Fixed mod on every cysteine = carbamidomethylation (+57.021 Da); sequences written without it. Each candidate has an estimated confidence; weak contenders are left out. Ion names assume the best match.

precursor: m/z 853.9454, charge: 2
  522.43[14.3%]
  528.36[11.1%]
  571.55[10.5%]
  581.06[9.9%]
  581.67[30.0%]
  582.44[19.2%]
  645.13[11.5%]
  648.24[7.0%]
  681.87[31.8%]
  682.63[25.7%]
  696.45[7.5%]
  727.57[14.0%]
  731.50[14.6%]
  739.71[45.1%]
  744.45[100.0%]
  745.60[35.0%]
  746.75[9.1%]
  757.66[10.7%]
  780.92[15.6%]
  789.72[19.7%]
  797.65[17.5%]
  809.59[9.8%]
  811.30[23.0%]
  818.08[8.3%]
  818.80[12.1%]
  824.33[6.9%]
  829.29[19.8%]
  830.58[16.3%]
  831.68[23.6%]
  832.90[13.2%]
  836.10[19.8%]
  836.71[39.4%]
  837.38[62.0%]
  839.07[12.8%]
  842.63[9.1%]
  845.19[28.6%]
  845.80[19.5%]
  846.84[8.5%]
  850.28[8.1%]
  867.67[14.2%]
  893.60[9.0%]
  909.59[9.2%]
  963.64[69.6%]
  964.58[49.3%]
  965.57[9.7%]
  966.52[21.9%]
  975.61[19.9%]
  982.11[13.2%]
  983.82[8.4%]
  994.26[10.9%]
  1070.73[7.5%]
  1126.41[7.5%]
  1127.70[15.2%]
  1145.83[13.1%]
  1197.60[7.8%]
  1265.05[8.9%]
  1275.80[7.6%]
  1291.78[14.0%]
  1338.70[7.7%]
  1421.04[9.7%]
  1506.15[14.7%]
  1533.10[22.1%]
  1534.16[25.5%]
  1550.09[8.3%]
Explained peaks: 581.67 [y5], 744.45 [y6], 1291.78 [y10], 681.87 [y11²⁺], 963.64 [b8], 1126.41 [b9], 1533.10 [b13], 727.57 [y6-NH3], 842.63 [y7-NH3], 1145.83 [y9-NH3], 528.36 [b5-NH3], 830.58 [b7-H2O], 831.68 [b7-NH3], 845.19 [p-H2O²⁺], 745.60 [y6 13C], 964.58 [b8 13C], 1534.16 [b13 13C]
Top candidate: KSEAEFRDYPPVLR (confidence 0.99)
Chemical formula: C77H119N21O23; Calculated monoisotopic mass: 1705.8788 Da; Matched intensity: 42%; Measured neutral mass: 1705.876 Da

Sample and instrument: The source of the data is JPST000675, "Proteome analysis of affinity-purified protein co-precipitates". Sample: Homo sapiens. Enzymatic digestion was performed using trypsin. Fragments were measured at unit resolution, so match them within 0.5 m/z.